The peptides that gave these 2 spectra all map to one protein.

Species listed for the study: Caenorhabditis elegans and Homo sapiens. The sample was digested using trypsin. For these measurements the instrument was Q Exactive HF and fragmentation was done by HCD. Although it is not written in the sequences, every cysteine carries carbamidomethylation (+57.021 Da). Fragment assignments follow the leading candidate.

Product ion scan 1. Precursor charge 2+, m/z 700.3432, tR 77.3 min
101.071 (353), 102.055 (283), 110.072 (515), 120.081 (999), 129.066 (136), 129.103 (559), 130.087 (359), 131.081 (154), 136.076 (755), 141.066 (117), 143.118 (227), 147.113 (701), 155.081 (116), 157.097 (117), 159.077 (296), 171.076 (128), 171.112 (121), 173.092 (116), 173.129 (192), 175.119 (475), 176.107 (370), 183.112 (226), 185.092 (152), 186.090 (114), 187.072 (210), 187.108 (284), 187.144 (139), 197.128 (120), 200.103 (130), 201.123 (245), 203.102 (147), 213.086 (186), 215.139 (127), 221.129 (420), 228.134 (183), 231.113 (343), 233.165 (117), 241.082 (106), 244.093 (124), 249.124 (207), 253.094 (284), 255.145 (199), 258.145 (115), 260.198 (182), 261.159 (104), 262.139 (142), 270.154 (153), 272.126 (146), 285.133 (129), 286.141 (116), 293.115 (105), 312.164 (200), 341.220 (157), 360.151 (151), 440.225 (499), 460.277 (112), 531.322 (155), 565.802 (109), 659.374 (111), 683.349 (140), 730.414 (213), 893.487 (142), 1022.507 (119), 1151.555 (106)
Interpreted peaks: 147.113 y1, 260.198 y2, 460.277 y4, 531.322 y5, 659.374 y6, 730.414 y7, 893.487 y8, 1022.507 y9, 1151.555 y10, 249.124 b2, 129.103 y1-18, 130.087 y1-17, 231.113 b2-18, 360.151 b3-18, 221.129 a2, 272.126 internal AAE, 101.071 Q immonium, 102.055 E immonium, 120.081 F immonium, 136.076 Y immonium
Possible peptides:
- FTEEYAQAAEIK (99%)

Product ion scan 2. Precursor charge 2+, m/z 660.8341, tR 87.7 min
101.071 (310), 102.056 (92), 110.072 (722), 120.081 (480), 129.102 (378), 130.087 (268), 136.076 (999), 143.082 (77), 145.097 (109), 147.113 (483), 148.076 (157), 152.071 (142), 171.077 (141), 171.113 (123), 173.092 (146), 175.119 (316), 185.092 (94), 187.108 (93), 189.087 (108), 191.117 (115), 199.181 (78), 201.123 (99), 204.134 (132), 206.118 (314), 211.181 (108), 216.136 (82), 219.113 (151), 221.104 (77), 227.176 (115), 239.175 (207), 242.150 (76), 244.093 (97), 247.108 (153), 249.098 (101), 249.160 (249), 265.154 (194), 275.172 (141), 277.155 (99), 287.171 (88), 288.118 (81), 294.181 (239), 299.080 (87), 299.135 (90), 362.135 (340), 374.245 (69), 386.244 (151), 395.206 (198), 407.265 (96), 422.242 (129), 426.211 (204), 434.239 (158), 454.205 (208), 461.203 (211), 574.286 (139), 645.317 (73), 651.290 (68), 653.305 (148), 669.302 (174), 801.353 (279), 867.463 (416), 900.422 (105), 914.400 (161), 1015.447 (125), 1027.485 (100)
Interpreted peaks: 147.113 y1, 294.181 y2, 407.265 y3, 867.463 y7, 434.239 y7^2+, 189.087 b2, 454.205 b4, 914.400 b8, 1027.485 b9, 129.102 y1-18, 130.087 y1-17, 277.155 y2-17, 171.077 b2-18, 299.135 b3-18, 426.211 a4, 461.203 internal PSFE, 574.286 internal PSFEL, 101.071 Q immonium, 102.056 E immonium, 110.072 H immonium, 120.081 F immonium
Possible peptides:
- STQHPSFELFK (99%)

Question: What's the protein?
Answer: Hypoxia up-regulated protein 1 (CELE_T24H7.2, Q22758, Caenorhabditis elegans).

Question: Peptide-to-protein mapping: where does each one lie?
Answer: STQHPSFELFK (98-108), FTEEYAQAAEIK (151-162).

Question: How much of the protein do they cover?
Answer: Coverage 2% (23/925 residues).